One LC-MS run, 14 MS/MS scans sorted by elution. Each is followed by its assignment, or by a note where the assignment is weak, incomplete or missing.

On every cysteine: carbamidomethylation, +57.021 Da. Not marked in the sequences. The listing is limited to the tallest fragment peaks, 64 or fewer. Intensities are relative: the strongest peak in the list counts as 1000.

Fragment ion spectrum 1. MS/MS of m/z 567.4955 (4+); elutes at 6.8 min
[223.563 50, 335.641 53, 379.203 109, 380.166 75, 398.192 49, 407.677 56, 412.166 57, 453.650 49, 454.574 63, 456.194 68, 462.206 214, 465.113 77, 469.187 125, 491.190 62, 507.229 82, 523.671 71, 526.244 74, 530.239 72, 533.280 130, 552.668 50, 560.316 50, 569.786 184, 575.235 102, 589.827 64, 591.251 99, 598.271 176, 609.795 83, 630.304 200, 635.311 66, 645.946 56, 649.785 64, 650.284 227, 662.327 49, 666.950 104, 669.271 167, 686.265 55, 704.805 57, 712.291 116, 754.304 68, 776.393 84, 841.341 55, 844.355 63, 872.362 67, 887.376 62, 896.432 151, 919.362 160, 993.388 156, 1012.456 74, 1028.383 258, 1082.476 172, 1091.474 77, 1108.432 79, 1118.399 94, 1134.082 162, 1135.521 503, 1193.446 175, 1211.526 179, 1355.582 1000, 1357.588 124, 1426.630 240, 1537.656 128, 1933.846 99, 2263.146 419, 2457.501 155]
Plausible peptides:
  SYKM[Oxidation]ADEAGSEADHEGTHSTK 0.90
Elemental formula: C91H139N27O39S
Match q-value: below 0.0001
Neutral mass: 2265.953 Da
Interpreted peaks:
m/z 379.203: b3
m/z 412.166: b7-H2O²⁺
m/z 649.785: y12²⁺
m/z 686.265: b13²⁺
m/z 704.805: y14-H2O²⁺
m/z 712.291: b6
m/z 841.341: b7
m/z 896.432: y8
m/z 1082.476: y10
m/z 1211.526: y11
m/z 1355.582: y13
m/z 1426.630: y14
m/z 1537.656: y15-H2O

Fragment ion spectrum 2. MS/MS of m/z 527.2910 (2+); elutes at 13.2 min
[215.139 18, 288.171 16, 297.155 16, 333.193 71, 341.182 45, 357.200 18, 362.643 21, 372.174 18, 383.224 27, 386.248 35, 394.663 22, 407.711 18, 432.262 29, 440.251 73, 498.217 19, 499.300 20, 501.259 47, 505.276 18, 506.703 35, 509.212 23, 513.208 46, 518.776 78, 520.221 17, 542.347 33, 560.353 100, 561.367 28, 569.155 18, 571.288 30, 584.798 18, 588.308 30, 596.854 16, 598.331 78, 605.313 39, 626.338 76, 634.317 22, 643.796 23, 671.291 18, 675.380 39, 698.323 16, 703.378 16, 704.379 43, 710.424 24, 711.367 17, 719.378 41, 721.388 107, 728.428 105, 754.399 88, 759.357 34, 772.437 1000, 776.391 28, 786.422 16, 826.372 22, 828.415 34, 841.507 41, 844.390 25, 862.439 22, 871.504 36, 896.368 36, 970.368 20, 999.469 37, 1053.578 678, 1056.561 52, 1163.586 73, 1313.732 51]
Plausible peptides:
  [Gln->pyro-Glu]-QAVPDKVWK 0.99
Elemental formula: C50H76N12O13
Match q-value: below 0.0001
Neutral mass: 1052.567 Da
Interpreted peaks:
m/z 333.193: y2
m/z 341.182: int(PDK)
m/z 432.262: y3
m/z 440.251: int(VPDK)
m/z 518.776: precursor-NH3²⁺
m/z 542.347: y4-H2O
m/z 560.353: y4
m/z 675.380: y5
m/z 703.378: b7-H2O
m/z 721.388: b7
m/z 772.437: y6
m/z 871.504: y7
m/z 1053.578: precursor

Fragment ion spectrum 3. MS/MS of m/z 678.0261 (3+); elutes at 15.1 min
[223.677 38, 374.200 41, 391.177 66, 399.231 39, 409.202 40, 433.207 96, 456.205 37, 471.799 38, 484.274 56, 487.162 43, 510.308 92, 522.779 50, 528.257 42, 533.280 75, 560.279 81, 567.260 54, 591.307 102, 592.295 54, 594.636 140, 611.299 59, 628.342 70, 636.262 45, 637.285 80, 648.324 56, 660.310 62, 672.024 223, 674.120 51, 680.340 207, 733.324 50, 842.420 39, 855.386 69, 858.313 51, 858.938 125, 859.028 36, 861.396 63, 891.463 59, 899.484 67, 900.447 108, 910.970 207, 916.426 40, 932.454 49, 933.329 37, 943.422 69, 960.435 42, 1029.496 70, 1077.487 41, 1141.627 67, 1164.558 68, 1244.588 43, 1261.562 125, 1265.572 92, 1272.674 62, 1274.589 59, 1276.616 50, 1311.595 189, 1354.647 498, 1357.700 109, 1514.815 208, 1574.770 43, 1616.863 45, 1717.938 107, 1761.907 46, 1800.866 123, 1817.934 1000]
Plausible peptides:
  TITTTEIMNKPEETAKPK 0.90
Elemental formula: C87H150N22O31S
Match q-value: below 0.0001
Neutral mass: 2031.056 Da
Interpreted peaks:
m/z 399.231: b4-H2O
m/z 672.024: precursor-H2O³⁺
m/z 680.340: b12²⁺
m/z 858.938: y15²⁺
m/z 891.463: b8
m/z 899.484: y8
m/z 900.447: y16-H2O²⁺
m/z 1141.627: y10
m/z 1272.674: y11
m/z 1514.815: y13
m/z 1817.934: y16

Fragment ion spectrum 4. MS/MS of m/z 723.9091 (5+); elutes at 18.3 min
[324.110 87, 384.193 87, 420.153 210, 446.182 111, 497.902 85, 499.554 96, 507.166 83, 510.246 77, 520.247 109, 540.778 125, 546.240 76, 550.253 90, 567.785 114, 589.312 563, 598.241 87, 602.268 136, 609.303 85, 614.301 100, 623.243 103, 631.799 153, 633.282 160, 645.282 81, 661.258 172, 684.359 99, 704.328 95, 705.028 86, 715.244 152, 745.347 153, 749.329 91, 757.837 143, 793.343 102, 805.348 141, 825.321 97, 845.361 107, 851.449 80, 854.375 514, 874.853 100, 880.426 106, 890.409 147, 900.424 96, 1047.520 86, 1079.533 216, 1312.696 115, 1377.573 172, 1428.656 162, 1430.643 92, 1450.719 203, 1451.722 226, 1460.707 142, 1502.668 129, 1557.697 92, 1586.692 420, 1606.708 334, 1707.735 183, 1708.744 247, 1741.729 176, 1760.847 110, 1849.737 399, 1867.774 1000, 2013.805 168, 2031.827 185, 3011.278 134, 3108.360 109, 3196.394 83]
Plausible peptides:
  CVCSPGYQLHPSQAYCTDDNECLRDPCKGK 0.90
Elemental formula: C147H227N45O52S5
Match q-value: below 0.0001
Neutral mass: 3614.509 Da
Interpreted peaks:
m/z 497.902: y12³⁺
m/z 507.166: b4
m/z 589.312: y5
m/z 631.799: y10²⁺
m/z 704.328: y6
m/z 749.329: b13-NH3²⁺
m/z 757.837: b13²⁺
m/z 793.343: b14²⁺
m/z 805.348: y20³⁺
m/z 845.361: y14-H2O²⁺
m/z 854.375: y14²⁺
m/z 1606.708: y13
m/z 1707.735: y14
m/z 1708.744: y14 13C
m/z 1849.737: y15-H2O
m/z 1867.774: y15
m/z 2013.805: y16-NH3
m/z 3196.394: y27

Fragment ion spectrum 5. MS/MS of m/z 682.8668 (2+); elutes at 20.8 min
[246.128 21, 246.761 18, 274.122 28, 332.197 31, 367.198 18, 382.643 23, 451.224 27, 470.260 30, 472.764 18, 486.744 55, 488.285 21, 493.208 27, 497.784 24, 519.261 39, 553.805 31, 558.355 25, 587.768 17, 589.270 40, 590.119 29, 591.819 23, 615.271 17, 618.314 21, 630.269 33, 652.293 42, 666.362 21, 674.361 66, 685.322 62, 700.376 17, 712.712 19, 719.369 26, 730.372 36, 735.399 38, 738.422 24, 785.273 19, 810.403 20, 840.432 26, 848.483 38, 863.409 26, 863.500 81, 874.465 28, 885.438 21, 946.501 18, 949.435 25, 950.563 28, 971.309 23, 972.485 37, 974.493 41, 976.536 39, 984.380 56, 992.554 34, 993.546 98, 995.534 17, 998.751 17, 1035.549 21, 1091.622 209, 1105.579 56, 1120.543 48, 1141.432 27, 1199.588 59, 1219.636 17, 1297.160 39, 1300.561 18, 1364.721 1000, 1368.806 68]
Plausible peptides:
  CLVEKGDVAFVK 0.99
Elemental formula: C61H101N15O18S
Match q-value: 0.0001
Neutral mass: 1363.719 Da
Interpreted peaks:
m/z 246.128: a2
m/z 274.122: b2
m/z 451.224: b8²⁺
m/z 486.744: b9²⁺
m/z 674.361: precursor-NH3²⁺
m/z 735.399: y7
m/z 863.500: y8
m/z 972.485: b9
m/z 992.554: y9
m/z 1091.622: y10
m/z 1364.721: precursor

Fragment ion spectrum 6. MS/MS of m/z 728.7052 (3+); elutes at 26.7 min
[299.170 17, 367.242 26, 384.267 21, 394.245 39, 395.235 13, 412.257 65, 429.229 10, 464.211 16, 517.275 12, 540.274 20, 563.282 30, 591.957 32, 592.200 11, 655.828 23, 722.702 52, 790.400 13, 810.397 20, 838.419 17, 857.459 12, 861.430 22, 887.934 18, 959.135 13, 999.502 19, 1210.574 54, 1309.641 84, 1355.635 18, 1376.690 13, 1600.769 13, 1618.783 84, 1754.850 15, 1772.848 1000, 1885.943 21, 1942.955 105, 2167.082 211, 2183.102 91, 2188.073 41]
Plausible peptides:
  QLGLPGPPDVPDHAAYHPFR 0.90
Elemental formula: C101H146N28O27
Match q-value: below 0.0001
Neutral mass: 2183.094 Da
Interpreted peaks:
m/z 299.170: b3
m/z 394.245: b4-H2O
m/z 395.235: b4-NH3
m/z 412.257: b4
m/z 464.211: int(PGPPD)
m/z 563.282: int(PGPPDV)
m/z 722.702: precursor-H2O³⁺
m/z 790.400: y6
m/z 838.419: y15²⁺
m/z 857.459: b9-H2O
m/z 861.430: y7
m/z 1210.574: y10
m/z 1309.641: y11
m/z 1376.690: b14-H2O
m/z 1600.769: y14-H2O
m/z 1618.783: y14
m/z 1754.850: y16-H2O
m/z 1772.848: y16
m/z 1885.943: y17
m/z 1942.955: y18

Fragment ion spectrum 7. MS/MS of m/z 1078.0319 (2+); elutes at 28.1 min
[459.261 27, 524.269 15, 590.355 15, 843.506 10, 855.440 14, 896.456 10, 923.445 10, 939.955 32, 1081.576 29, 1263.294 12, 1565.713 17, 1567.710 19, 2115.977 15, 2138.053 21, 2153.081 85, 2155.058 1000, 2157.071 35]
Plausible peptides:
  YISLIYTNYEAGKDDYVK 0.60
Neutral mass: 2154.049 Da
Interpreted peaks:
m/z 459.261: b4-H2O
m/z 524.269: y4
m/z 590.355: b5
m/z 896.456: y15²⁺
m/z 939.955: y16²⁺
m/z 1565.713: y13
m/z 2155.058: precursor

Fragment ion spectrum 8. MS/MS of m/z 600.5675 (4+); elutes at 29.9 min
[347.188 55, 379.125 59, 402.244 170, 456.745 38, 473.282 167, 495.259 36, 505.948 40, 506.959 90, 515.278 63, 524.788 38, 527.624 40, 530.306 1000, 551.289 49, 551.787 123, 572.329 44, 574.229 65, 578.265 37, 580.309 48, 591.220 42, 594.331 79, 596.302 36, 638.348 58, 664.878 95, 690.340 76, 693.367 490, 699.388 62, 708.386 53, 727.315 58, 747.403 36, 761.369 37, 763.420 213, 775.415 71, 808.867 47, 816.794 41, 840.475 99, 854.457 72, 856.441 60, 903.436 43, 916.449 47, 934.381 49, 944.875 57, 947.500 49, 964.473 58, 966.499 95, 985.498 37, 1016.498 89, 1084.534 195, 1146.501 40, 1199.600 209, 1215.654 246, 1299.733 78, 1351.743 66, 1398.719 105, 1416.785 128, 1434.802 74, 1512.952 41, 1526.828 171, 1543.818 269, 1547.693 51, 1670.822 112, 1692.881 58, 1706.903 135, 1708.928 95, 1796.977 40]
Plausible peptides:
  TPEPRPSLSHLLSQYYGAGVAR 0.90
Elemental formula: C107H167N31O32
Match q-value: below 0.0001
Neutral mass: 2398.241 Da
Interpreted peaks:
m/z 347.188: y7²⁺
m/z 402.244: y4
m/z 473.282: y5
m/z 515.278: b14³⁺
m/z 530.306: y6
m/z 551.787: b10²⁺
m/z 596.302: precursor-NH3⁴⁺
m/z 664.878: b12²⁺
m/z 693.367: y7
m/z 699.388: b13-H2O²⁺
m/z 708.386: b13²⁺
m/z 763.420: b14-H2O²⁺
m/z 856.441: y8
m/z 947.500: b9-H2O
m/z 1084.534: b10-H2O
m/z 1215.654: b11
m/z 1398.719: b13-NH3
m/z 1543.818: b14
m/z 1706.903: b15

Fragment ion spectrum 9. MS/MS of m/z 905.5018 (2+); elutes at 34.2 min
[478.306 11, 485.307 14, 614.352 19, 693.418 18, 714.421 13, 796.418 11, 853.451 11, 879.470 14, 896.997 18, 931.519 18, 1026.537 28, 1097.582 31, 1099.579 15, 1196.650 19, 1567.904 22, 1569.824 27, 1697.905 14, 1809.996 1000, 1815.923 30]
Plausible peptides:
  LKDKEVAFWTNLFAK 0.90
Elemental formula: C87H132N20O22
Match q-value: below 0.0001
Neutral mass: 1808.989 Da
Interpreted peaks:
m/z 478.306: y4
m/z 485.307: b4
m/z 614.352: b5
m/z 879.470: y7
m/z 896.997: precursor-NH3²⁺
m/z 931.519: b8
m/z 1026.537: y8
m/z 1097.582: y9
m/z 1099.579: b9-H2O
m/z 1196.650: y10
m/z 1809.996: precursor

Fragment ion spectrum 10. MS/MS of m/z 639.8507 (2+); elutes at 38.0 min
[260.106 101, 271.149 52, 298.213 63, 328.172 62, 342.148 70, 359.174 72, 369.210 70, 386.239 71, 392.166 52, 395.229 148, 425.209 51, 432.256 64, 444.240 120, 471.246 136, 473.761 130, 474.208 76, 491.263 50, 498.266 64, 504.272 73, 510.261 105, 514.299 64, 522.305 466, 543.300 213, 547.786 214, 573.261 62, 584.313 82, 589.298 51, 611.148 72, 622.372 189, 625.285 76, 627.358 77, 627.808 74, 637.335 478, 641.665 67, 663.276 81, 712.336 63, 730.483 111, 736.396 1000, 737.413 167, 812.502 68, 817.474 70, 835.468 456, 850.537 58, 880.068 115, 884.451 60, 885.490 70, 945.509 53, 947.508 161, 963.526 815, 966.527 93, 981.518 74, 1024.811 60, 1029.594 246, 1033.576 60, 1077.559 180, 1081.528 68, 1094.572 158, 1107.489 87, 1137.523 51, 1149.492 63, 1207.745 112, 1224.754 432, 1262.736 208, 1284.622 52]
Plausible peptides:
  ALMQVVDFLSR 0.99
Elemental formula: C57H95N15O16S
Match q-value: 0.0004
Neutral mass: 1277.687 Da
Interpreted peaks:
m/z 260.106: int(MQ)
m/z 359.174: int(MQV)
m/z 473.761: y8-NH3²⁺
m/z 522.305: y4
m/z 543.300: b5
m/z 547.786: y9²⁺
m/z 637.335: y5
m/z 736.396: y6
m/z 835.468: y7
m/z 945.509: y8-H2O
m/z 963.526: y8
m/z 1077.559: y9-NH3
m/z 1094.572: y9

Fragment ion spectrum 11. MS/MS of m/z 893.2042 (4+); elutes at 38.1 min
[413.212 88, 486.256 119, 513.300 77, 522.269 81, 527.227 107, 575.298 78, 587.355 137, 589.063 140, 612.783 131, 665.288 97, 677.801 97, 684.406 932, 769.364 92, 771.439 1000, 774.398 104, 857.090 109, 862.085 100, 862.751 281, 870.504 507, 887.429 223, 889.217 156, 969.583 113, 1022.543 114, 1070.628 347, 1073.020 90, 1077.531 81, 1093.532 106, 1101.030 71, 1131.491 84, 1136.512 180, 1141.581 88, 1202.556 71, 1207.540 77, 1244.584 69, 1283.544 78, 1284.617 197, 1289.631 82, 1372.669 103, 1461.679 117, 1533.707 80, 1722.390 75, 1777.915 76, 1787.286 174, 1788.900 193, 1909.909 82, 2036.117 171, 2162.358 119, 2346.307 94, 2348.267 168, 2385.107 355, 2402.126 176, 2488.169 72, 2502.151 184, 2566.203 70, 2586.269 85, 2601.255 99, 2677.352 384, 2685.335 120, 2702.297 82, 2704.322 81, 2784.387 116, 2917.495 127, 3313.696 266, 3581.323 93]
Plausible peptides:
  [Gln->pyro-Glu]-QQTPDKPSPNM[Oxidation]FYIDPEKGDIVTVVSPALLDR 0.60
Neutral mass: 3568.788 Da
Interpreted peaks:
m/z 587.355: y5
m/z 684.406: y6
m/z 771.439: y7
m/z 870.504: y8
m/z 969.583: y9
m/z 1070.628: y10
m/z 1533.707: b13
m/z 2601.255: b23
m/z 3313.696: y30-NH3

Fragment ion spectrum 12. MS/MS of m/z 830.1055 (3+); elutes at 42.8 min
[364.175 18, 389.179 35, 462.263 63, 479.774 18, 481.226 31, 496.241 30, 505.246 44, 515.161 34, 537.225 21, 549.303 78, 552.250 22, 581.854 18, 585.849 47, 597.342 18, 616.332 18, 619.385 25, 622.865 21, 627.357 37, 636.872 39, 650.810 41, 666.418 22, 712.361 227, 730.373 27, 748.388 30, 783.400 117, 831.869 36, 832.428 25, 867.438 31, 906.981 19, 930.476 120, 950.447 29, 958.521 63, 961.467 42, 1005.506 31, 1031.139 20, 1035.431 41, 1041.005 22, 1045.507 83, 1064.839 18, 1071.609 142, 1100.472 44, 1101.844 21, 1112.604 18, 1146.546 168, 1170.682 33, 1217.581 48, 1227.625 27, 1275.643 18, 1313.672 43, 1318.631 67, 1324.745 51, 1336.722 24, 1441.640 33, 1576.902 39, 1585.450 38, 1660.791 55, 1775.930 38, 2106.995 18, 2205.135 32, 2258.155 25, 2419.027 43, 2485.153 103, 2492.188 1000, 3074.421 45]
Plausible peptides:
  VKVEPLYELVTATDFAYSSTVR 0.99
Elemental formula: C114H178N26O36
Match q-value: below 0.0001
Neutral mass: 2487.295 Da
Interpreted peaks:
m/z 462.263: y4
m/z 479.774: b8²⁺
m/z 549.303: y5
m/z 585.849: b10²⁺
m/z 616.332: int(PLYEL)
m/z 627.357: b11-H2O²⁺
m/z 650.810: y12-H2O²⁺
m/z 666.418: b6
m/z 712.361: y6
m/z 783.400: y7
m/z 930.476: y8
m/z 958.521: b8
m/z 1005.506: b18-NH3²⁺
m/z 1045.507: y9
m/z 1071.609: b9
m/z 1146.546: y10
m/z 1170.682: b10
m/z 1217.581: y11
m/z 1318.631: y12
m/z 1324.745: b12-H2O

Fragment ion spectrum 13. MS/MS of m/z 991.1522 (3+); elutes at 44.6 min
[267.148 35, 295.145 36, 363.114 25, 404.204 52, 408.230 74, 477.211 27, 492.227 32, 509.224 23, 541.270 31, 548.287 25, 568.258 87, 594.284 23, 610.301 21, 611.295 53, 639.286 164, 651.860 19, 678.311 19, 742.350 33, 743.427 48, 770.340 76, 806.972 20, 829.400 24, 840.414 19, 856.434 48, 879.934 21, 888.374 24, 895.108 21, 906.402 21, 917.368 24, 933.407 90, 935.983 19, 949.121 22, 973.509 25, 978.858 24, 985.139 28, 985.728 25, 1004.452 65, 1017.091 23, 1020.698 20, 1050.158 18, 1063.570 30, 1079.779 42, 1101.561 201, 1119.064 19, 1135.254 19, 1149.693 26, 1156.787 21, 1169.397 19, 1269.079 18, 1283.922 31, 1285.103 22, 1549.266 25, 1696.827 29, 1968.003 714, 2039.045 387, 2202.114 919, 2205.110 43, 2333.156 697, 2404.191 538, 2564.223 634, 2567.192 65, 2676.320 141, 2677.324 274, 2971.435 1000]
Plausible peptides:
  FFLCAMYAPICTLEFLHDPIKPCK 0.90
Elemental formula: C138H207N31O34S4
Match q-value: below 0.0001
Neutral mass: 2970.435 Da
Interpreted peaks:
m/z 267.148: a2
m/z 295.145: b2
m/z 363.114: int(CAM)
m/z 408.230: b3
m/z 492.227: int(FLCA)
m/z 568.258: b4
m/z 770.340: b6
m/z 933.407: b7
m/z 935.983: y15²⁺
m/z 985.139: precursor-H2O³⁺
m/z 1004.452: b8
m/z 1101.561: y18²⁺
m/z 1968.003: y16
m/z 2039.045: y17
m/z 2202.114: y18
m/z 2333.156: y19
m/z 2404.191: y20
m/z 2564.223: y21
m/z 2677.324: y22
m/z 2971.435: precursor

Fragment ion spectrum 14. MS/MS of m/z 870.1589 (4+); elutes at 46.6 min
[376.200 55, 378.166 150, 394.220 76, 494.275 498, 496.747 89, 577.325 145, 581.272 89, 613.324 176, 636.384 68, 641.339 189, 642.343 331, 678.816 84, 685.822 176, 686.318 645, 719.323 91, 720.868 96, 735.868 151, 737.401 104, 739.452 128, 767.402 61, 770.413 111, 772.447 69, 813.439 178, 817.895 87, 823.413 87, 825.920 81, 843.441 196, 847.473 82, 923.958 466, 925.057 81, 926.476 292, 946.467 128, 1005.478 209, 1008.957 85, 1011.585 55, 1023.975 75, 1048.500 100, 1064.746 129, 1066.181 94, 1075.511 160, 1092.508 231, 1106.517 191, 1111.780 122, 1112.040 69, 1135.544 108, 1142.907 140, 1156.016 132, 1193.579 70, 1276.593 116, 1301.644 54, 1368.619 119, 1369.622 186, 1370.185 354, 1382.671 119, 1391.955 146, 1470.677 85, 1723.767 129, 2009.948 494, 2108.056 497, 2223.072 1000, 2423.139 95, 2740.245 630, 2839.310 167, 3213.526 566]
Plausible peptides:
  TYGVRPSTETYDVYCFVDRLEGEVFFATR 0.90
Elemental formula: C157H229N39O49S
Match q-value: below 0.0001
Neutral mass: 3476.606 Da
Interpreted peaks:
m/z 378.166: int(YDV)
m/z 494.275: y4
m/z 641.339: y5
m/z 685.822: b12²⁺
m/z 843.441: y14²⁺
m/z 926.476: y8
m/z 1075.511: b10-NH3
m/z 1112.040: y18²⁺
m/z 1193.579: y19²⁺
m/z 1276.593: b21²⁺
m/z 1369.622: b23²⁺
m/z 2108.056: y17
m/z 2223.072: y18
m/z 2423.139: b20
m/z 3213.526: y27

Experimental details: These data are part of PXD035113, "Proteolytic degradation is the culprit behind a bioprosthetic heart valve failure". The sample originates from Homo sapiens. The study asks which factors drive structural valve deterioration of bioprosthetic heart valves fixed with ethylene glycol diglycidyl ether (EGDE) instead of glutaraldehyde. Proteomes of EGDE-treated bioprosthetic valves explanted because of structural valve deterioration were compared with native aortic valves excised for calcific aortic valve disease. Leaflet tissue homogenised in T-PER with protease inhibitors, acetone precipitation, urea, DTT/iodoacetamide, trypsin digestion, C18 ZipTip desalting; nanoUHPLC C18 (Bruker Fifteen column), timsTOF Pro DDA-PASEF, positive mode. The digest was prepared with trypsin.